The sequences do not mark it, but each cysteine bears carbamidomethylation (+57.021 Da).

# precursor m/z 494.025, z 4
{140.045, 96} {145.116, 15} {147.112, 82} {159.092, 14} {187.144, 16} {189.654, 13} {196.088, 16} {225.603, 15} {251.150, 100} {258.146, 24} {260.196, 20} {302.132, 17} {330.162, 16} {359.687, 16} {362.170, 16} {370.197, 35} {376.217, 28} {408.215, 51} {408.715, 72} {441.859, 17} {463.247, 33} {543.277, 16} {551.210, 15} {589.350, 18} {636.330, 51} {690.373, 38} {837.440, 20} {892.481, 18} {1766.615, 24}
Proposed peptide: HLHLAIRGDEELDTLIK
Chance of being right: 90%
Mods: none; Formula: C87H145N25O27; Theoretical neutral mass: 1972.0742 Da; Bonds covered: 6 of 16; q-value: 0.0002; Neutral mass: 1972.071 Da
Fragment ions: 147.112 y1, 260.196 y2, 187.144 y3^2+, 589.350 y5, 251.150 b2, 636.330 b11^2+, 370.197 b3-18, 330.162 int. LDT

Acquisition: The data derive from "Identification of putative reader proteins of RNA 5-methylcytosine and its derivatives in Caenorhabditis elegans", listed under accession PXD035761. Sampled organism(s): Caenorhabditis elegans. Conditions of this sample: material: whole worm lysate, RNA bait pulldown; time: gravid adult; medium: NGM plates with E. coli HB101. The protease used was trypsin. These spectra were measured on Q Exactive. Multiply charged fragments may be listed at their singly charged m/z, since the data were charge-deconvoluted.